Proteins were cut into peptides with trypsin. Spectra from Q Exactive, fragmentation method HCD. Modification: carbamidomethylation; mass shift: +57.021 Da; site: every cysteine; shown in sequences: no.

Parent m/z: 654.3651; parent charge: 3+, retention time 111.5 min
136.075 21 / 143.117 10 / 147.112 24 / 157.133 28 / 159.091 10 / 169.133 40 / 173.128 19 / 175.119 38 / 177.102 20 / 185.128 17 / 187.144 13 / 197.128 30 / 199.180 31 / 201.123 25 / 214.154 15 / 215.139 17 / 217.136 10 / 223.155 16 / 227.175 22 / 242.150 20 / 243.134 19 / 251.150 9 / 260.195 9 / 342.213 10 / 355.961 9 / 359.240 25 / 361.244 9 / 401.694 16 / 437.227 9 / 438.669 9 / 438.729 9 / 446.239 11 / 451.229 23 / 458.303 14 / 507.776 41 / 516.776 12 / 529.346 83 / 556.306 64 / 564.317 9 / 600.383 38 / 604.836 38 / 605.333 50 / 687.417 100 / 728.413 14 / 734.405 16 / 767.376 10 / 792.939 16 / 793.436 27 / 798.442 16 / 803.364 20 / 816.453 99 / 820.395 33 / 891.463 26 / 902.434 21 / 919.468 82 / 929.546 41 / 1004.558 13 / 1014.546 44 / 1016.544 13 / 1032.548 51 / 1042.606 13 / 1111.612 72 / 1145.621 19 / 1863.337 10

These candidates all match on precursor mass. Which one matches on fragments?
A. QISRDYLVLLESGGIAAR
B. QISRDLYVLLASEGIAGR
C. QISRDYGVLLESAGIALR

Chosen: C (QISRDYGVLLESAGIALR). The matched b and y ions number 3 for A, 3 for B and 13 for C.

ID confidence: 0.99
Fragment assignments:
- y(7), 687.417
- y(8), 816.453
- y(5), 529.346
- b(8), 919.468
- b(9), 1032.548
- b(9)-H2O, 1014.546
- b(9)-H2O²⁺, 507.776
- y(9), 929.546
- y(1), 175.119
- y(6), 600.383
- b(7), 820.395
- internal LL-CO, 199.180
- internal IA-CO, 157.133
- a(8), 891.463
- internal IS, 201.123
- y(3), 359.240
- b(8)-H2O²⁺, 451.229
- internal LL, 227.175
- imm(Y), 136.075
- b(8)-NH3, 902.434
- b(7)-NH3, 803.364
- b(2), 242.150
- b(10), 1145.621
- internal IS-CO, 173.128
- internal LE, 243.134
- internal IA, 185.128
- internal LE-CO, 215.139
- y(8)-H2O, 798.442
- b(7)-H2O²⁺, 401.694
- a(2), 214.154
- a(9), 1004.558
- b(9)²⁺, 516.776
- y(3)-NH3, 342.213
- b(10)-H2O²⁺, 564.317